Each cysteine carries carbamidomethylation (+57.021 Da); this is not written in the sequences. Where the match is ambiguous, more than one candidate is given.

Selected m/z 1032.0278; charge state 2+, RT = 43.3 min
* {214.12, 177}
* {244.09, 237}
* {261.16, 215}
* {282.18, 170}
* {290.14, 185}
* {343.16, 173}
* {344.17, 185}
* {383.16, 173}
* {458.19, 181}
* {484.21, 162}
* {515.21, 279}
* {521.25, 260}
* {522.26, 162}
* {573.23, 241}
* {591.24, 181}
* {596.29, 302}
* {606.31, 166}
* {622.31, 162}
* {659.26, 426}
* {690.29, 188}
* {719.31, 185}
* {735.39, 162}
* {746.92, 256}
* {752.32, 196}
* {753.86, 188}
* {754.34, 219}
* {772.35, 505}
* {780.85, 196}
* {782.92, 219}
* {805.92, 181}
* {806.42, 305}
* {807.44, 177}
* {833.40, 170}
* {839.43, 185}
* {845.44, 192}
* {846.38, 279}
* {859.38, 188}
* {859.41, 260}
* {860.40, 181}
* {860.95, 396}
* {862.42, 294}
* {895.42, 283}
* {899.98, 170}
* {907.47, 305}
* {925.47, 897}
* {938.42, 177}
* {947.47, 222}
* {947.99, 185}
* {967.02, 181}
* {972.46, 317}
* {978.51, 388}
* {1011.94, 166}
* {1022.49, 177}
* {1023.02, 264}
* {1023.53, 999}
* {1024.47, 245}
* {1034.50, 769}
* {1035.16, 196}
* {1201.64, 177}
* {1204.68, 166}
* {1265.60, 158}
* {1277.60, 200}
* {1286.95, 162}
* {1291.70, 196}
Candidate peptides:
* NVEN[+0.9840]GGSLSIIATALTETGSK: very strong, 99%
Modifications: deamidation on N4; Molecular formula: C86H147N23O35; Monoisotopic mass: 2062.0430 Da; Intensity explained: 43%; Cleavages seen: 14 of 20; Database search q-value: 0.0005; Stretches of unproven order: N1-V2, G6-S7, E17-K21
Fragment assignments: 214.12 is b2 | 343.16 is b3 | 458.19 is b4 | 515.21 is b5 | 521.25 is y5 | 622.31 is y6 | 659.26 is b7 | 735.39 is y7 | 754.34 is b8-18 | 772.35 is b8 | 806.42 is y8 | 859.38 is b9 | 860.95 is y18(2+) | 907.47 is y9 | 925.47 is y19(2+) | 972.46 is b10 | 978.51 is y10 | 1023.02 is parent-18(2+) | 1023.53 is parent-17(2+) | 1204.68 is y12 | 1291.70 is y13

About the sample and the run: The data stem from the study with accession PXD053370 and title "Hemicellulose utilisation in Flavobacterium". The sample was obtained from Flavobacterium sp. F52. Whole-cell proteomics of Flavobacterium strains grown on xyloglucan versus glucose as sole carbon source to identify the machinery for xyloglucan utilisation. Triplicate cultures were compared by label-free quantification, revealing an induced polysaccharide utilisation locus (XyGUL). The sample: strain: DSM2064 (UW101); material: whole cells; medium: minimal A medium with xyloglucan. The enzyme used for digestion was trypsin. Instrument of acquisition: Orbitrap Fusion.